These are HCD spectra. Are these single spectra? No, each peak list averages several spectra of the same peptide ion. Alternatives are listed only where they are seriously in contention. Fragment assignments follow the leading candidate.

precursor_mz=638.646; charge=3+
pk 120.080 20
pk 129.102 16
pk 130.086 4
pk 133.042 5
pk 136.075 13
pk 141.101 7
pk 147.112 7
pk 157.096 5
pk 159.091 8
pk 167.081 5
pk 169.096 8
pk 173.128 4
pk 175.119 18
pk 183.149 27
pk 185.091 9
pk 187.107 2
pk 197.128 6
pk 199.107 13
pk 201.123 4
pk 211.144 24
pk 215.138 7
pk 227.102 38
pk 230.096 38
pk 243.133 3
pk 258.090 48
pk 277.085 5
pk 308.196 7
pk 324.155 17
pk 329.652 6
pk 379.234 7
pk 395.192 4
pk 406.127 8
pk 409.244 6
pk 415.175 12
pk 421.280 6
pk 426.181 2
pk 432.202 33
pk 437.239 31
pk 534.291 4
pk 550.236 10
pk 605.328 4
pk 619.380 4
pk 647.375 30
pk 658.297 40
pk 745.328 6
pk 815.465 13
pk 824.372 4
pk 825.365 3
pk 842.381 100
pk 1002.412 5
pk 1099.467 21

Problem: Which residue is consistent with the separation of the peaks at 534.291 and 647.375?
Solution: Gap 113.084: leucine or isoleucine (L/I), residue mass 113.084.

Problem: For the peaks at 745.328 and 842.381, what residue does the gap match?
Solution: With a residue mass of 97.053, proline (P) matches the gap of 97.053.

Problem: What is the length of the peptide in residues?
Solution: 17 residues.

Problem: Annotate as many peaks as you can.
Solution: y_1 175.12; y_3 432.20; y_5 658.30; y_5^2 329.65; y_6 745.33; y_7 842.38; y_8 1002.41; y_9 1099.47; y_9^2 550.24; b_2 227.10; b_3 324.16; b_4 437.24; b_5 534.29; b_6 647.38; b_8 815.47; y_3-NH3 415.18; y_7-H2O 824.37; a_2 199.11; a_4 409.24; a_6 619.38; PA-CO internal 141.10; PS-CO internal 157.10; PS-H2O internal 167.08; PA internal 169.10; PI-CO internal 183.15; PS internal 185.09; PI internal 211.14; PC(+57.02)-CO internal 230.10; PC(+57.02) internal 258.09; PIP internal 308.20; PLPA internal 379.23; PIPL internal 421.28; PAPC(+57.02) internal 426.18; imm(C(cam)) 133.04; y_7-H2O M+1 825.37

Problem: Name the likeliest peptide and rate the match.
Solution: PEPIPLPAPC(+57.02)PSPEPC(+57.02)R [confident]

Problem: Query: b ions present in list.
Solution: b2, b3, b4, b5, b6 and b8.

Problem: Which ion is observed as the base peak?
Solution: Ion: y_7. m/z: 842.381. Corresponds to the last 7 residues (PSPEPCR), charge 1+.